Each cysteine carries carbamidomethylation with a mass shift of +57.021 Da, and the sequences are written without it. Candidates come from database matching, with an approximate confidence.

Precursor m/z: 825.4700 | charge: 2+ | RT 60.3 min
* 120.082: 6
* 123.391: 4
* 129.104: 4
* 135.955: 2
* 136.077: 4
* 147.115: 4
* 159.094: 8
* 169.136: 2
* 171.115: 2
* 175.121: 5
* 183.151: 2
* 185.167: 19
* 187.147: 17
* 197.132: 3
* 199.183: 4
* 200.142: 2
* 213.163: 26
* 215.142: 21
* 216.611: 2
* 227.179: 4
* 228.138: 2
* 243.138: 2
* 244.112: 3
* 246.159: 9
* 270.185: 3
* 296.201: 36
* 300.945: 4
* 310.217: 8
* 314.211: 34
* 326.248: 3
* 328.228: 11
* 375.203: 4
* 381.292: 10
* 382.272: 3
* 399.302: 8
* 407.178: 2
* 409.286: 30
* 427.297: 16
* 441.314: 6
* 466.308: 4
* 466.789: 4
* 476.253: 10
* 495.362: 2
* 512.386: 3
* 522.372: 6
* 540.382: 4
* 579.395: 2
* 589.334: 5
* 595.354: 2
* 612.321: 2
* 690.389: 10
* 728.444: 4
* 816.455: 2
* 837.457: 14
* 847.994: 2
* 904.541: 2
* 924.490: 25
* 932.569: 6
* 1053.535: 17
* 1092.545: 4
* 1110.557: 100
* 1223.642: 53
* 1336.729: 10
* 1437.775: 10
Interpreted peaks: 1110.56 (y(10)); 1223.64 (y(11)); 296.20 (b(3)-18); 314.21 (b(3)); 409.29 (b(4)-18); 213.16 (b(2)); 924.49 (y(8)); 215.14 (internal-LT); 185.17 (a(2)); 1053.54 (y(9)); 187.15 (internal-LT-28); 427.30 (b(4)); 837.46 (y(7)); 328.23 (internal-LTI); 476.25 (y(4)); 690.39 (y(6)); 1336.73 (y(12)); 1437.78 (y(13)); 246.16 (y(2)); 310.22 (internal-LTI-18); 399.30 (a(4)); 522.37 (b(5)-18); 441.31 (internal-LTIL); 120.08 (immonium F); 175.12 (y(1)); 589.33 (y(5)); 199.18 (internal-IL-28); 1092.55 (y(10)-18); 227.18 (internal-IL); 540.38 (b(5)); 375.20 (y(3)); 512.39 (a(5)); 197.13 (internal-LT-18); 612.32 (y(11)^2+); 171.12 (internal-LG); 579.40 (b(6)-18)
Peptide matches:
1. VLTILGESFTITEAR	0.99
Modified residues: none
Bond coverage: 13 of 14
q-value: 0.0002
Protein match: NUDIX domain-containing protein (RAK27_01450, A0AAW9JYP2)
Protein's organism: Carnobacterium maltaromaticum
Residues the ladder does not order: V1-L2

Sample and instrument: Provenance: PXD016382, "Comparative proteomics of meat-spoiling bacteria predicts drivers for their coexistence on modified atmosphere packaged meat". Recorded for this sample: material: bacterial cells; medium: meat simulation medium; time: exponential growth phase. Digestion of the proteins employed trypsin. Instrument used: Q Exactive HF-X. Fragmentation used: HCD.